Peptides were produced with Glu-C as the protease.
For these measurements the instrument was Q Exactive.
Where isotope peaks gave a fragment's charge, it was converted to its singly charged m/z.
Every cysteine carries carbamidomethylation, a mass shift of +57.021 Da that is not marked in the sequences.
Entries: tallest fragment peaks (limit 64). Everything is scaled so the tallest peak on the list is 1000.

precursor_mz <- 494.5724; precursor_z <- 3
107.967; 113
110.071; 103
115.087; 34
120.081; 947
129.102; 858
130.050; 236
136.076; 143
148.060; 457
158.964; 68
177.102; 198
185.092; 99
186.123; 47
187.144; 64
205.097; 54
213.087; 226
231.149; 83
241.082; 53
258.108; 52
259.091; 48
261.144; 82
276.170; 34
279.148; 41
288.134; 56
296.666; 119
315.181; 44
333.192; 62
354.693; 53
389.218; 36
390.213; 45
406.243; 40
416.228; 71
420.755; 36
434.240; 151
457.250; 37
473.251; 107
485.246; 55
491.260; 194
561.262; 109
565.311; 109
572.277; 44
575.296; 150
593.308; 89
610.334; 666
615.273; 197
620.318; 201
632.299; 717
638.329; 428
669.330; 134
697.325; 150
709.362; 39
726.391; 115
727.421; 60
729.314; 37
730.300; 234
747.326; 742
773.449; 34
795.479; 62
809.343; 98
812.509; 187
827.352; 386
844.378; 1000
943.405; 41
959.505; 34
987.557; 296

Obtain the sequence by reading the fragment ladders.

Precursor m/z 494.5724 at 3+ works out to 1480.695 Da neutral mass.

The y series goes from the C-terminus, and its starting value is water plus a proton (19.018):
y1 148.060: +129.042 = E
y? 561.262: +413.202 = an open gap
y? 632.299: +71.037 = A
y? 747.326: +115.027 = D
y? 844.378: +97.052 = P
Gap between the last y ion and the whole peptide (MH+): 637.32 = an open gap

b series (read from the N-terminus; start 1.007, a proton):
b2 205.097: +204.090 = a gap consistent with F + G
b3 333.192: +128.095 = K
b4 390.213: +57.021 = G
b5 491.260: +101.047 = T
b6 638.329: +147.069 = F

So far the sequence reads <204.090>KGTFPDA<413.202>E, with masses in place of the unread parts.

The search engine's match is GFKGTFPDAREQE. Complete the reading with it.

204.090: GF, 204.090 by calculation
413.202: REQ, 413.202 by calculation
Its calculated mass is 1480.695 Da, and the precursor gives 1480.695.

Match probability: 99%
Matched peaks:
120.081	immonium F
130.050	y1-H2O
148.060	y1
177.102	a2
185.092	internal PD-CO
186.123	internal KG
205.097	b2
213.087	internal PD
258.108	y2-H2O
259.091	y2-NH3
276.170	internal FK
315.181	b3-H2O
333.192	b3
390.213	b4
434.240	internal FKGT
473.251	b5-H2O
485.246	internal AREQ
491.260	b5
561.262	y4
610.334	a6
615.273	y5-NH3
620.318	b6-H2O
632.299	y5
638.329	b6
697.325	internal PDAREQ
729.314	y6-H2O
730.300	y6-NH3
747.326	y6
827.352	y7-NH3
844.378	y7